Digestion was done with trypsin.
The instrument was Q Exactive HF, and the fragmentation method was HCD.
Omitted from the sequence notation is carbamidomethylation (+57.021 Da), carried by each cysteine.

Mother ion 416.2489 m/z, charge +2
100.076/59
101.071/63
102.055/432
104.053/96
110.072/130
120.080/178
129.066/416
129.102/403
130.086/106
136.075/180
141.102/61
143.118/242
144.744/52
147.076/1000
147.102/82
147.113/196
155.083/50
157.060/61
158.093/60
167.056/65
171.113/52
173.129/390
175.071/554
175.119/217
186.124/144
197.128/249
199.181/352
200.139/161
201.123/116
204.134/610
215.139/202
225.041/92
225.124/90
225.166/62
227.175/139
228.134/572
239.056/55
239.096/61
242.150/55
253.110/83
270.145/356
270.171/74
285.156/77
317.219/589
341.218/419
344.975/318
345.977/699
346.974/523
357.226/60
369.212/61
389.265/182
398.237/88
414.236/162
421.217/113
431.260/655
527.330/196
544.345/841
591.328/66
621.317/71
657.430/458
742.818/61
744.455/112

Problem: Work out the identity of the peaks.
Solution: 147.08 is a2; 544.35 is y5; 431.26 is y4; 204.13 is y2; 317.22 is y3; 175.07 is b2; 657.43 is y6; 341.22 is LIN internal; 129.10 is y1-H2O; 270.15 is b3-H2O; 147.11 is y1; 414.24 is y4-NH3; 186.12 is y2-H2O; 744.46 is y7; 130.09 is y1-NH3; 398.24 is INLG internal; 285.16 is NLG internal; 157.06 is b2-H2O

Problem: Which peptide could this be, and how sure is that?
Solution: SSLINLGK [90%]

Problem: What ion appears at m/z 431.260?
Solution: m/z 431.260 is assigned as y4, that is, the last 4 residues (NLGK), charge 1+.